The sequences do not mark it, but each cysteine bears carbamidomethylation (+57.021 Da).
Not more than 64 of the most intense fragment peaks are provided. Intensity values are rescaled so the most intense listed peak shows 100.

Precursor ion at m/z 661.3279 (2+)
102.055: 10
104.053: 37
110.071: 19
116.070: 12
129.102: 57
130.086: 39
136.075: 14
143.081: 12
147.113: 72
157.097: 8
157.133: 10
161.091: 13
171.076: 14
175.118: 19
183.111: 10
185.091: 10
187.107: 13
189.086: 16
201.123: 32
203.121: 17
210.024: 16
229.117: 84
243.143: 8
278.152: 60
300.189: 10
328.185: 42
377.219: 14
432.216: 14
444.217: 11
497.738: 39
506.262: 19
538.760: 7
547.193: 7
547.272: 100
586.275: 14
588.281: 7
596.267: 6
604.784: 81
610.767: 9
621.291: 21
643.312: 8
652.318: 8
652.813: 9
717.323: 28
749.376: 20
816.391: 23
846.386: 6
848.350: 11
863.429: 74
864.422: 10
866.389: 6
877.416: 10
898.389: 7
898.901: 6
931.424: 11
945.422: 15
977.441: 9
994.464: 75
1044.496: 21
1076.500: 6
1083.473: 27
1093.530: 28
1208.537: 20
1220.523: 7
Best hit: IDVMNKDEVMK (prob. 99%)
Modified residues: none; Elemental formula: C55H96N14O19S2; Error: -0.4 ppm; Matched intensity: 73%; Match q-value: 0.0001; Observed mass: 1320.641 Da; Residues the ladder does not order: none
Fragment matches: imm E 102.055, imm M 104.053, y1-H2O 129.102, y1-NH3 130.086, y1 147.113, a2 201.123, b2 229.117, int(NK) 243.143, y2 278.152, a3 300.189, b3 328.185, y3 377.219, y7^2 432.216, y8^2 497.738, y4 506.262, y9-NH3^2 538.760, y9^2 547.272, b10^2 588.281, y10-NH3^2 596.267, y10^2 604.784, y5 621.291, precursor-H2O^2 652.318, precursor-NH3^2 652.813, y6 749.376, b7 816.391, y7-NH3 846.386, y7 863.429, b8 945.422, y8-NH3 977.441, y8 994.464, b9 1044.496, y9-NH3 1076.500, y9 1093.530

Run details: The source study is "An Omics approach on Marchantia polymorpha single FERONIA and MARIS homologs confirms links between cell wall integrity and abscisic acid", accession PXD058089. The sample was obtained from Marchantia polymorpha. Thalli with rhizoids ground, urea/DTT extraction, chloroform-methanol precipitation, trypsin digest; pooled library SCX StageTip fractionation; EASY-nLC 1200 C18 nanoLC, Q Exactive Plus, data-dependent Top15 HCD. Sample details: run type: fraction series; material: thallus with rhizoids; pooled conditions: Tak-1, Tak-2, Mpfer-1, Mpmri-1; extract: strong cation exchange fractionation; fraction: SCX fraction 6. Digestion enzyme: trypsin. Measured on Q Exactive Plus (HCD).